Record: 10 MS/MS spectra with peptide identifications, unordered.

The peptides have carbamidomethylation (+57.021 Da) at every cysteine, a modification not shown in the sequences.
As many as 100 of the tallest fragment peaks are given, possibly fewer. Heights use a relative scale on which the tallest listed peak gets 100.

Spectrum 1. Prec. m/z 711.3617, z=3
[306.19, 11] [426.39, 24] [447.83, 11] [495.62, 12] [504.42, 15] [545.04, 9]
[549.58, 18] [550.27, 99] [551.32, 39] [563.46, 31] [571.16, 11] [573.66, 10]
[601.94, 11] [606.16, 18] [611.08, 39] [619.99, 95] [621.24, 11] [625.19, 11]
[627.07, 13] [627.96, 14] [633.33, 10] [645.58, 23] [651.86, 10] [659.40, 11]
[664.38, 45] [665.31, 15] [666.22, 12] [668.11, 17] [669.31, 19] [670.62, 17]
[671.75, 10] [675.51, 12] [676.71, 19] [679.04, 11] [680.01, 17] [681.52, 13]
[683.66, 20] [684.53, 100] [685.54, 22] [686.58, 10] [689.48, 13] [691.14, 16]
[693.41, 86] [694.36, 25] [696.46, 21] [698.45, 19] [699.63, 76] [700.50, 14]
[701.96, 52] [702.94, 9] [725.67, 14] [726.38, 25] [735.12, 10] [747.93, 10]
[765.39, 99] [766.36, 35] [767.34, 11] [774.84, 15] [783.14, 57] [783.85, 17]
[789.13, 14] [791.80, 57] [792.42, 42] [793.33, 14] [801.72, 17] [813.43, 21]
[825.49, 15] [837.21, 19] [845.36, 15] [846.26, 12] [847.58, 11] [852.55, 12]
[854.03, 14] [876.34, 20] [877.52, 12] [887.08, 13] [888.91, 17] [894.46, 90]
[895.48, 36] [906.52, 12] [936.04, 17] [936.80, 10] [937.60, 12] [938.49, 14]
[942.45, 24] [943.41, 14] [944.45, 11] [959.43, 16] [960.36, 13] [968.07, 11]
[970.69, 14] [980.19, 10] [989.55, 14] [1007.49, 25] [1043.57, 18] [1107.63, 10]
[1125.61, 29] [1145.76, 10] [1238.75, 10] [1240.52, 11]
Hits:
1. KPTVPSTIGDELETNPFMR 90%
Mods: none
Explained intensity: 47%
Protein's organism: Ceratopteris richardii
Identified fragments: 306.19 y2 | 426.39 b4 | 550.27 y4 | 551.32 y4+i | 563.46 b11²⁺ | 611.08 b12-H2O²⁺ | 619.99 b12²⁺ | 664.38 y5 | 665.31 y5+i | 684.53 b13²⁺ | 693.41 b7-H2O | 735.12 b14²⁺ | 765.39 y6 | 766.36 y6+i | 783.14 b15-H2O²⁺ | 791.80 b15²⁺ | 854.03 y15²⁺ | 894.46 y7 | 895.48 y7+i | 989.55 y8-H2O | 1007.49 y8 | 1107.63 b11-H2O | 1125.61 b11 | 1238.75 b12

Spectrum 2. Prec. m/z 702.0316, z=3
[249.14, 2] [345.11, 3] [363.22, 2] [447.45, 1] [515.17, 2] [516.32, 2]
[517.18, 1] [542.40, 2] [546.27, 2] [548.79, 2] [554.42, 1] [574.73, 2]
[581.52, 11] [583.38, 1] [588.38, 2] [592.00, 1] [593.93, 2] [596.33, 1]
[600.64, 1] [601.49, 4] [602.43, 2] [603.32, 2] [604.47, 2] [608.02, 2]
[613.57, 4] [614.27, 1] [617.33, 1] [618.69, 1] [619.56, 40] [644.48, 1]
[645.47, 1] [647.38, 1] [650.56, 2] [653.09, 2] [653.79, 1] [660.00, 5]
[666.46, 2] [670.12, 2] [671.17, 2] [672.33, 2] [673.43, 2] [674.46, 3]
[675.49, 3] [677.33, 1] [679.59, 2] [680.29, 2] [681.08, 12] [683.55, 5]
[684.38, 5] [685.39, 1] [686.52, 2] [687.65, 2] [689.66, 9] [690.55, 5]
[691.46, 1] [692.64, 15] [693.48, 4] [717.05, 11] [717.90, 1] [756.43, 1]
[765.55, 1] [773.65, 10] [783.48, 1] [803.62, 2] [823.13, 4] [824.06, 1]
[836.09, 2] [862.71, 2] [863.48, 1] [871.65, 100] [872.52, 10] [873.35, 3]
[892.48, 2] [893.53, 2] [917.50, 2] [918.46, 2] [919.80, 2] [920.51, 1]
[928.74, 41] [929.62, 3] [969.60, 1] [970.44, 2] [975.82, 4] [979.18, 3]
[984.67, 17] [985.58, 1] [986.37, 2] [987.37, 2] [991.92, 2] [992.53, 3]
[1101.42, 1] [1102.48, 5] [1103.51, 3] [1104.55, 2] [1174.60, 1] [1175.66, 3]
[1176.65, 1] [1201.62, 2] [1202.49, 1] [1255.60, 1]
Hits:
1. FTNPVLNGIGVVHYSNSGTK 99%
Mods: none
Explained intensity: 51%
Protein's organism: Ceratopteris richardii
Identified fragments: 345.11 b3-H2O | 363.22 b3 | 581.52 y17³⁺ | 619.56 y18³⁺ | 660.00 y13²⁺ | 672.33 b6 | 717.05 y14²⁺ | 773.65 y15²⁺ | 823.13 y16²⁺ | 871.65 y17²⁺ | 928.74 y18²⁺ | 979.18 y19²⁺ | 992.53 y9

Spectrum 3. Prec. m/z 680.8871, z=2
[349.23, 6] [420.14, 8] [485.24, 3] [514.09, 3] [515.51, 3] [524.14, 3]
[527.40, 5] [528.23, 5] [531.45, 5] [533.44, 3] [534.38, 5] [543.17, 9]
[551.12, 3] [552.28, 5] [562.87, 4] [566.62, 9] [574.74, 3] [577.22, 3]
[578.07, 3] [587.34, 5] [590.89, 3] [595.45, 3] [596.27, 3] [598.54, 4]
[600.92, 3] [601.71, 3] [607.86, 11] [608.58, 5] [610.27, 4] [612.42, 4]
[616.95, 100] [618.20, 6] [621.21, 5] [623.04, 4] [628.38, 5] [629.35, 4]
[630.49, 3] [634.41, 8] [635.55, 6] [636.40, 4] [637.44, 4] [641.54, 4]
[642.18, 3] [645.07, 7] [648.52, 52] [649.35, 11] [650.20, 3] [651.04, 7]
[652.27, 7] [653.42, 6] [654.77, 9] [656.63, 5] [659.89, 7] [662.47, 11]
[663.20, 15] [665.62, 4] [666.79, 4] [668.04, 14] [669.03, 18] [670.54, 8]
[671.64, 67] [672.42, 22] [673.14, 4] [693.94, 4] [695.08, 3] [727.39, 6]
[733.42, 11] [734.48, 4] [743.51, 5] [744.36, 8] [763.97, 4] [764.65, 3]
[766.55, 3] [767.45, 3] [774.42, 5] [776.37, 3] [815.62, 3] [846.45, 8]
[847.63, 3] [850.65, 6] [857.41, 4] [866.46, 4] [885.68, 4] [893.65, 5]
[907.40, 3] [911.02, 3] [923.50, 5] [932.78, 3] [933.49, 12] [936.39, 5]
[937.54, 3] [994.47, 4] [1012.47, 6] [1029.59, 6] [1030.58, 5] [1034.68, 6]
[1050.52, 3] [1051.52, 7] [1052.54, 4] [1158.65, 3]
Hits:
1. GAPTTSLVTIATTK 99%
Mods: none
Explained intensity: 35%
Protein's organism: Ceratopteris richardii
Identified fragments: 349.23 y3 | 420.14 y4 | 607.86 y12-H2O²⁺ | 610.27 b7-H2O | 616.95 y12²⁺ | 634.41 y6 | 671.64 precursor-H2O²⁺ | 727.39 b8 | 733.42 y7 | 734.48 y7+i | 846.45 y8 | 847.63 y8+i | 923.50 b10-H2O | 933.49 y9 | 994.47 b11-H2O | 1012.47 b11

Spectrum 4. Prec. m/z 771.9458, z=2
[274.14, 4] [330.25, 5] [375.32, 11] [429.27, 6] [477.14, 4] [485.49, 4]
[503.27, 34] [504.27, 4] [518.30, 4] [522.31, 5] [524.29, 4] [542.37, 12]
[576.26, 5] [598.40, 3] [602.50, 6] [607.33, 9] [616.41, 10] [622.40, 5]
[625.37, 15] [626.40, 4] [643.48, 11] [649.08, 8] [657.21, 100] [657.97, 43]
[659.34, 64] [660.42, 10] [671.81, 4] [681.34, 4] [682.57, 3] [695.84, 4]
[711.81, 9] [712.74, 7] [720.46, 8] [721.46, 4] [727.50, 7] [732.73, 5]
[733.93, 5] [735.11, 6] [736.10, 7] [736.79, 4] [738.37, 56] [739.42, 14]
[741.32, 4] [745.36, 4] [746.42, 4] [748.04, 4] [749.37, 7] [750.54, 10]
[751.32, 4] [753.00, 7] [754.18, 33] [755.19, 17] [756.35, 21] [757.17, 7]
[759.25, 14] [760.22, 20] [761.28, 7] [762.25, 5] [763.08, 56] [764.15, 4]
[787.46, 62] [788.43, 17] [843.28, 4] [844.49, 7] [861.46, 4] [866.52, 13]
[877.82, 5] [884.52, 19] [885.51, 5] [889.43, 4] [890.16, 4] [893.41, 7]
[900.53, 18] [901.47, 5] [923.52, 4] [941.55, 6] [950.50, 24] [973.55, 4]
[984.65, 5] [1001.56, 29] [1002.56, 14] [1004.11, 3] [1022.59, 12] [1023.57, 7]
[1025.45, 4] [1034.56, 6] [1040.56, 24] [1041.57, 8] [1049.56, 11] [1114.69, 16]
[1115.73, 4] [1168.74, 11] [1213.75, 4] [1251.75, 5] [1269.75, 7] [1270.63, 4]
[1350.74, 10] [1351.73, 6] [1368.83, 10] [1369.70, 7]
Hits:
1. SLEVLTIQGVQTVR 99%
Mods: none
Explained intensity: 56%
Identified fragments: 274.14 y2 | 330.25 b3 | 375.32 y3 | 429.27 b4 | 503.27 y4 | 504.27 y4+i | 524.29 b5-H2O | 542.37 b5 | 602.50 y5 | 607.33 y11²⁺ | 625.37 b6-H2O | 626.40 b6-H2O+i | 643.48 b6 | 659.34 y6 | 660.42 y6+i | 738.37 b7-H2O | 739.42 b7-H2O+i | 756.35 b7 | 757.17 b7+i | 763.08 precursor-H2O²⁺ | 787.46 y7 | 788.43 y7+i | 866.52 b8-H2O | 884.52 b8 | 885.51 b8+i | 900.53 y8 | 901.47 y8+i | 923.52 b9-H2O | 941.55 b9 | 1001.56 y9 | 1002.56 y9+i | 1022.59 b10-H2O | 1040.56 b10 | 1041.57 b10+i | 1114.69 y10 | 1115.73 y10+i | 1168.74 b11 | 1213.75 y11 | 1251.75 b12-H2O | 1269.75 b12 | 1270.63 b12+i | 1350.74 b13-H2O | 1368.83 b13 | 1369.70 b13+i

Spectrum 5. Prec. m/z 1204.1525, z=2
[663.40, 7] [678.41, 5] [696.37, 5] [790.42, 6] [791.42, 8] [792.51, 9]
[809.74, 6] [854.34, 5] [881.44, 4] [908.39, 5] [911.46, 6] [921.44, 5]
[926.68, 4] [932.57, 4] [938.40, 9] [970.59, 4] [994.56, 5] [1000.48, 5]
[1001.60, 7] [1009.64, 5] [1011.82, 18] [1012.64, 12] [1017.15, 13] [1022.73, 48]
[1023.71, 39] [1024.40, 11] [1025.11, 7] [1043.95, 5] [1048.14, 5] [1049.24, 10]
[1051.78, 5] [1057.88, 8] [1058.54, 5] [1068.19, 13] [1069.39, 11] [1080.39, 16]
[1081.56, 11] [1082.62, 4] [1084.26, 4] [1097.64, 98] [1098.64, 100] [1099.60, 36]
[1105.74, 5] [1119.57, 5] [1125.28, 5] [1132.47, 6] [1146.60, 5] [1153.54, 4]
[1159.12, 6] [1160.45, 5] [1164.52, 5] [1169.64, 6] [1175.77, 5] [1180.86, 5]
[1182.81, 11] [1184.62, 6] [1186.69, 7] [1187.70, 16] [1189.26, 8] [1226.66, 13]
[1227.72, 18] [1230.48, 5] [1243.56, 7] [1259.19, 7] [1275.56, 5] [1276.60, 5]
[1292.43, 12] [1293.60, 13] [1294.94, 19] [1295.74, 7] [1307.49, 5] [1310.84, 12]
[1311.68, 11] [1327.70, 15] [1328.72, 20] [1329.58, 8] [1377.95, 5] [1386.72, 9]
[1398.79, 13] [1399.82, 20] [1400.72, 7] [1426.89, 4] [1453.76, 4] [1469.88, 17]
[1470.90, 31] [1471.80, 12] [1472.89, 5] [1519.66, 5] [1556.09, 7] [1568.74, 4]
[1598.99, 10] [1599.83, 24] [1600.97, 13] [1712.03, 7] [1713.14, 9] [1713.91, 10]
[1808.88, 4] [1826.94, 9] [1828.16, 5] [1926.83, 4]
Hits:
1. VATNPVNLEAATEPPINLYRPK 99%
Mods: none
Explained intensity: 29%
Protein's organism: Ceratopteris richardii
Identified fragments: 678.41 b7-H2O | 696.37 b7 | 790.42 y6 | 791.42 b8-H2O | 792.51 b8-NH3 | 921.44 b9-NH3 | 938.40 b9 | 1000.48 y8 | 1009.64 b10 | 1011.82 y18²⁺ | 1097.64 y9 | 1164.52 b12-NH3 | 1226.66 y10 | 1293.60 b13-NH3 | 1327.70 y11 | 1398.79 y12 | 1469.88 y13 | 1598.99 y14 | 1599.83 b16-H2O | 1600.97 b16-H2O+i | 1712.03 y15 | 1713.14 y15+i | 1808.88 y16-NH3 | 1826.94 b18-H2O

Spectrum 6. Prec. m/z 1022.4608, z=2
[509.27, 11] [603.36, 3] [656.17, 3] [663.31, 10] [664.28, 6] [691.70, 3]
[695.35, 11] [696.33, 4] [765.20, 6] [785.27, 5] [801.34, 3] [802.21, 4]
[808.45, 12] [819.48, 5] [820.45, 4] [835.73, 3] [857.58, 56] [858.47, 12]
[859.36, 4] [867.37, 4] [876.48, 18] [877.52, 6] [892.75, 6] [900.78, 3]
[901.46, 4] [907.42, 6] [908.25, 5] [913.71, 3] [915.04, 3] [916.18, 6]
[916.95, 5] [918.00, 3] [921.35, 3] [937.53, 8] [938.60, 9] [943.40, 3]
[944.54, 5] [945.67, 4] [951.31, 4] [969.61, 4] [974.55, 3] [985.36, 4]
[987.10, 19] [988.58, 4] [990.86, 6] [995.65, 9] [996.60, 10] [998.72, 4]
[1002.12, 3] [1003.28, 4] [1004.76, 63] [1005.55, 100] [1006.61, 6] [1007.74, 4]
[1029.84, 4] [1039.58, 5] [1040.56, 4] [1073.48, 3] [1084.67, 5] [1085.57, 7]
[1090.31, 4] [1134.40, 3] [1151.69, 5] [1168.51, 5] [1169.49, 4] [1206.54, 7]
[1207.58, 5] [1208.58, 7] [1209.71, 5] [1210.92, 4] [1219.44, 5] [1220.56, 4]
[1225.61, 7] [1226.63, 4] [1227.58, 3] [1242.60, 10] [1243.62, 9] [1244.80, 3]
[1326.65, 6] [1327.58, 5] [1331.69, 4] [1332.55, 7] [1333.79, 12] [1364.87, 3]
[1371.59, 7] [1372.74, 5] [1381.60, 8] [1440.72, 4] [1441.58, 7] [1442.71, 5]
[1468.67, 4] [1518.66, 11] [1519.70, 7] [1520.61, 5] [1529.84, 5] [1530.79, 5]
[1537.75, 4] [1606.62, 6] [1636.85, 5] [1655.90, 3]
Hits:
1. ENSPSGTEGTFEIWSSTSK 99%
Mods: none
Explained intensity: 25%
Identified fragments: 509.27 y5 | 656.17 b7-NH3 | 695.35 y6 | 696.33 y6+i | 785.27 b8-NH3 | 808.45 y7 | 857.58 y16²⁺ | 859.36 b9 | 937.53 y8 | 943.40 b10-NH3 | 1219.44 b12-NH3 | 1220.56 b12-NH3+i | 1225.61 y11-NH3 | 1226.63 y11-NH3+i | 1242.60 y11 | 1243.62 y11+i | 1332.55 b13-NH3 | 1371.59 y12 | 1372.74 y12+i | 1518.66 b14-NH3 | 1519.70 b14-NH3+i

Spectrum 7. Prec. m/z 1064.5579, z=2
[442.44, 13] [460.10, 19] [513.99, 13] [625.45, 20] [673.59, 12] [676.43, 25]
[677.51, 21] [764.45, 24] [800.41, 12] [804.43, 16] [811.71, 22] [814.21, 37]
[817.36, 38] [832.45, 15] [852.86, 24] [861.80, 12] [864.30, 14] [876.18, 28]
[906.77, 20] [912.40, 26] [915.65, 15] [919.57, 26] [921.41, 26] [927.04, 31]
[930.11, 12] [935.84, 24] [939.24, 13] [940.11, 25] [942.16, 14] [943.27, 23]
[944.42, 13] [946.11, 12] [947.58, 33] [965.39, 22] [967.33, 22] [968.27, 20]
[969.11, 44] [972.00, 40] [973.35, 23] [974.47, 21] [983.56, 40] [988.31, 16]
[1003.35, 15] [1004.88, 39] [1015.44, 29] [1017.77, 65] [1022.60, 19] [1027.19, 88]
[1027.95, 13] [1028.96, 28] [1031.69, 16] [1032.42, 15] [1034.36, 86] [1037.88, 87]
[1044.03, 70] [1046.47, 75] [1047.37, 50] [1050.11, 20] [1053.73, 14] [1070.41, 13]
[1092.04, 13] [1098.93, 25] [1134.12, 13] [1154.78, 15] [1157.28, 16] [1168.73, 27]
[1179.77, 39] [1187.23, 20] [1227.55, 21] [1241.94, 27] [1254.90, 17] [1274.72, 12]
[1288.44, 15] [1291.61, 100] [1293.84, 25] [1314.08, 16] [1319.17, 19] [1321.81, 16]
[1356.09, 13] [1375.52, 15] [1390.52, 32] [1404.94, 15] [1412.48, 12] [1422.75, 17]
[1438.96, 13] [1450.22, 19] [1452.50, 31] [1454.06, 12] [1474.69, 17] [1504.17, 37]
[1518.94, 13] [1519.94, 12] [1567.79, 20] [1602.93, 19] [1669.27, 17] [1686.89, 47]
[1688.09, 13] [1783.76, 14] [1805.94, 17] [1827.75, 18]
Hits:
1. ELPWVLVTNDDGIYAPGIR 90%
Mods: none
Explained intensity: 12%
Protein's organism: Ceratopteris richardii
Identified fragments: 442.44 y4 | 625.45 b5 | 676.43 y6 | 1291.61 y12 | 1390.52 y13 | 1452.50 b13 | 1602.93 y15 | 1686.89 b15 | 1783.76 b16

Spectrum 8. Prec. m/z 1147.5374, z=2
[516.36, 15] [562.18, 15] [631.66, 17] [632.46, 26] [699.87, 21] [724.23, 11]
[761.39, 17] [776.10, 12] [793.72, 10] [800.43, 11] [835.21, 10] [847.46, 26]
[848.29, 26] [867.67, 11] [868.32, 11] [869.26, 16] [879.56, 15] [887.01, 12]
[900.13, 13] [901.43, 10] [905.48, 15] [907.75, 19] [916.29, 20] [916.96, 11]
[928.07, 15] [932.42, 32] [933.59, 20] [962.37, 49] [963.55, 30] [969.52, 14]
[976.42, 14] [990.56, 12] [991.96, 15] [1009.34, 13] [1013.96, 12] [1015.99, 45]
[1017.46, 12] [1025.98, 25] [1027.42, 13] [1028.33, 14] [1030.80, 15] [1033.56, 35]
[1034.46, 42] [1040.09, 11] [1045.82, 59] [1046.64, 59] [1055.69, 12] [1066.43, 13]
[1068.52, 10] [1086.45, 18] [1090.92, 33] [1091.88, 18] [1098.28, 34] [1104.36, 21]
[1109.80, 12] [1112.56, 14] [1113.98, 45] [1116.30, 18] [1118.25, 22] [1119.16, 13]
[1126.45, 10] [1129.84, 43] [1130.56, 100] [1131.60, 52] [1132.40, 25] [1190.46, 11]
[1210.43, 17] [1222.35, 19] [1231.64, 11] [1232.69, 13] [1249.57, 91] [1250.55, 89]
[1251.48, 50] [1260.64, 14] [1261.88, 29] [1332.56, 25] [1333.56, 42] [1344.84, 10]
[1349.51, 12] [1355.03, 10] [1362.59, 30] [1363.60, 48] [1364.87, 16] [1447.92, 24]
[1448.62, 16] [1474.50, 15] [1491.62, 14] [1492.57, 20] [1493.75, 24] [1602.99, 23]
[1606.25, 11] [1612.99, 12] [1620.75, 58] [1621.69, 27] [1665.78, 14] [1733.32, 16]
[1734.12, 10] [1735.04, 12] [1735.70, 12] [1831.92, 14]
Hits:
1. DAFEVIQELTDADSEDGNVVK 99%
Mods: none
Explained intensity: 25%
Protein's organism: Ceratopteris richardii
Identified fragments: 516.36 y5 | 562.18 b5 | 847.46 y8 | 932.42 b8 | 933.59 b8+i | 962.37 y9 | 963.55 y9+i | 1017.46 a9 | 1027.42 b9-H2O | 1033.56 y10 | 1045.82 b9 or y19-H2O²⁺ | 1249.57 y12 | 1250.55 y12+i | 1332.56 b12 | 1362.59 y13 | 1491.62 y14 | 1831.92 y17

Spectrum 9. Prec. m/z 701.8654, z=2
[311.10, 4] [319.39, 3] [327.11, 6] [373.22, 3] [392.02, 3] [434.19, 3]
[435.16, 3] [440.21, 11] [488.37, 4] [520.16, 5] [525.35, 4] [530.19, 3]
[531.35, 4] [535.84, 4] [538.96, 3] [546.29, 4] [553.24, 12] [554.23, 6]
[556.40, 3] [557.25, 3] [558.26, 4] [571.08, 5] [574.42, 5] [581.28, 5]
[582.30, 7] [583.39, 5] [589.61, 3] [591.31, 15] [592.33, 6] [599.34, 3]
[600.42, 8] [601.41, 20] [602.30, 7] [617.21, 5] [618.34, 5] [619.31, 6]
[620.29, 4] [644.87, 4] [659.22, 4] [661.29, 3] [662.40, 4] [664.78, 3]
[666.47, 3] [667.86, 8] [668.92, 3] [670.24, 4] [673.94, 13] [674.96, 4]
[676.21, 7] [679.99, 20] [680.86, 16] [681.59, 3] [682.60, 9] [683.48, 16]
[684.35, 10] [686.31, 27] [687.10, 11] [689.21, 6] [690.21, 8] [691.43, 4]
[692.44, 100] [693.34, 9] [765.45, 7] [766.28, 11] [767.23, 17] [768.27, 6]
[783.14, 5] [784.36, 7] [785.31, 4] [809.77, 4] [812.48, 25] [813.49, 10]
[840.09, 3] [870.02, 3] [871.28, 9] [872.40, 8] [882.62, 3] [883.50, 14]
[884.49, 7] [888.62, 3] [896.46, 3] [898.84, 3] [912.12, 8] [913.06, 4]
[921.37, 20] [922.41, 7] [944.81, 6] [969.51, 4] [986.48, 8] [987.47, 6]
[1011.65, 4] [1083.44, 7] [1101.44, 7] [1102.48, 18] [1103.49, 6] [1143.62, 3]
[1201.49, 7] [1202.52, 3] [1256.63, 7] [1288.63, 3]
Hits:
1. FDEQALPNDLIK 99%
Mods: none
Explained intensity: 31%
Identified fragments: 373.22 y3 | 392.02 b3 | 488.37 y4 | 520.16 b4 | 591.31 b5 | 592.33 b5+i | 686.31 b6-H2O | 692.44 precursor-H2O²⁺ | 784.36 b7-NH3 | 785.31 b7-NH3+i | 812.48 y7 | 813.49 y7+i | 883.50 y8 | 884.49 y8+i | 1011.65 y9 | 1143.62 b10 | 1256.63 b11

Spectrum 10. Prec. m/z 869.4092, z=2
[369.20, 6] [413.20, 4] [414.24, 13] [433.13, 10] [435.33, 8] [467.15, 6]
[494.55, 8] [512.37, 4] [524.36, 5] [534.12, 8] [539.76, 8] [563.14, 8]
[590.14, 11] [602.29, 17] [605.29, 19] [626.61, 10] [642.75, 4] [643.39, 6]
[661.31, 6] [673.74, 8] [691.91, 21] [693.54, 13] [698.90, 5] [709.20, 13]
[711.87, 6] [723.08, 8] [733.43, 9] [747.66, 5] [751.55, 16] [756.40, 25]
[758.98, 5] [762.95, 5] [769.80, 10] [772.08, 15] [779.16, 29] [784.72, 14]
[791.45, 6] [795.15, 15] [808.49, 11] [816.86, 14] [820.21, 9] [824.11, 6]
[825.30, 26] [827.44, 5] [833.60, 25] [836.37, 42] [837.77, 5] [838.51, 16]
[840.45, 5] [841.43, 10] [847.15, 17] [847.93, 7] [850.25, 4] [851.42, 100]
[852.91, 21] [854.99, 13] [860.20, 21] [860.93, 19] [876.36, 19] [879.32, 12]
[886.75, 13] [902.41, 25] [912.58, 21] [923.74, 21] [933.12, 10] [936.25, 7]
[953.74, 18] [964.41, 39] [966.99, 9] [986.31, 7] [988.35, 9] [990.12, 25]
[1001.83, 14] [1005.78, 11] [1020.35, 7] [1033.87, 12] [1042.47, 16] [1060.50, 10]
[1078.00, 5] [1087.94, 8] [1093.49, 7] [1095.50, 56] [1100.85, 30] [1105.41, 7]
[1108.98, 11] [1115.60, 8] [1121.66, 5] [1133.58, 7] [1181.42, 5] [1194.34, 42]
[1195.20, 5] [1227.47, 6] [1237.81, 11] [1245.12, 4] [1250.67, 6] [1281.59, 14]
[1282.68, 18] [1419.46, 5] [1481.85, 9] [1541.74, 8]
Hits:
1. LLETSVMQGSSGDNSGR 99%
Mods: none
Explained intensity: 28%
Protein's organism: Ceratopteris richardii
Identified fragments: 433.13 y4 | 605.29 y6 | 643.39 b6 | 691.91 y14²⁺ | 756.40 b7-H2O or y15²⁺ | 779.16 y8 | 836.37 y9 | 860.20 precursor-H2O²⁺ | 902.41 b8 | 964.41 y10 | 1095.50 y11 | 1115.60 b11-H2O | 1133.58 b11 | 1194.34 y12 | 1195.20 y12+i | 1281.59 y13 | 1419.46 b14

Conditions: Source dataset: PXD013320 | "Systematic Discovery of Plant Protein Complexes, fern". Organism of origin: Ceratopteris richardii. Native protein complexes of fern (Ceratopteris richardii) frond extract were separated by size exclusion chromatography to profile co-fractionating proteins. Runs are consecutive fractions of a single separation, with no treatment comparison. Peptides were produced with trypsin as the protease. The spectra were recorded on Orbitrap Fusion. Low-resolution MS/MS; allow 0.5 m/z on fragment masses.